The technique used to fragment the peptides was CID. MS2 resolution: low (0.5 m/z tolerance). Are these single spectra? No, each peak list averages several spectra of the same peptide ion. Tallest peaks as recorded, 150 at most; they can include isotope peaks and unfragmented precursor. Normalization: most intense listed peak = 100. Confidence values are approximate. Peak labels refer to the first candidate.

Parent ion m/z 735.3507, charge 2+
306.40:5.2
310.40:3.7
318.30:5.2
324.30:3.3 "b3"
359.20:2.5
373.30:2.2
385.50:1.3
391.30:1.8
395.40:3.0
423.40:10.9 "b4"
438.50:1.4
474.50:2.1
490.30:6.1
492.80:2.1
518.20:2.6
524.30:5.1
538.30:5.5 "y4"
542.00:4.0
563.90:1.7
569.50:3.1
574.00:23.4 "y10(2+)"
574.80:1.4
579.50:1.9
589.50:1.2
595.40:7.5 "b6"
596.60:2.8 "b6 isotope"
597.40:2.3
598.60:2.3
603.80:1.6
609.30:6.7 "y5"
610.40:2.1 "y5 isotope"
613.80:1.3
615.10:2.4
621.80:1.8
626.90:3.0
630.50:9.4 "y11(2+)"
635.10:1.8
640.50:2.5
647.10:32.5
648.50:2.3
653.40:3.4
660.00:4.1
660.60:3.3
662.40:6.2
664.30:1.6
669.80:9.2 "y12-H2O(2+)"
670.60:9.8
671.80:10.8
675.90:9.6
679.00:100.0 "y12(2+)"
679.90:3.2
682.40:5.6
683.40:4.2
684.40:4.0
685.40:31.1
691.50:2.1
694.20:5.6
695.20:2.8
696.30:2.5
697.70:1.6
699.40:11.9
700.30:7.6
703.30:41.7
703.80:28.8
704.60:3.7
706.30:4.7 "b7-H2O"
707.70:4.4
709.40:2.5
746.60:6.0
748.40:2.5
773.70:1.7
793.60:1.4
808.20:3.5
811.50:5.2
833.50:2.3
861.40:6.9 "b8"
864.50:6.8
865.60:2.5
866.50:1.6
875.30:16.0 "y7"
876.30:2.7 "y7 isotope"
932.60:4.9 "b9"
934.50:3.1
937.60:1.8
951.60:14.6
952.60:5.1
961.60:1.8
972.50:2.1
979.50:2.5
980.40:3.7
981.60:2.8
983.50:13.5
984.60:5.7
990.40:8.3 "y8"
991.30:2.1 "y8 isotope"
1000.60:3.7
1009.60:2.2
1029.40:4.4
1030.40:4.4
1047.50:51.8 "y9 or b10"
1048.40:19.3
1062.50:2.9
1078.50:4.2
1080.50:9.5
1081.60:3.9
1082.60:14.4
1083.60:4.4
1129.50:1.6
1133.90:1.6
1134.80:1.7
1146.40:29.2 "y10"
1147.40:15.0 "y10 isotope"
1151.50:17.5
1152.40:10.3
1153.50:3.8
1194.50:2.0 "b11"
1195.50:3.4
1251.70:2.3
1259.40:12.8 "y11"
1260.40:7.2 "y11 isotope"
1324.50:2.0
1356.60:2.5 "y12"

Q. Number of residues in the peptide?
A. Length: 13 residues.

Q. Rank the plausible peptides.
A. IPIVGDEHADM(ox)EK
Estimated probability: 0.99
Alternatives: nothing close

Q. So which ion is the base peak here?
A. m/z 679.00 represents y12(2+), namely the last 12 residues (PIVGDEHADMEK), charge 2+.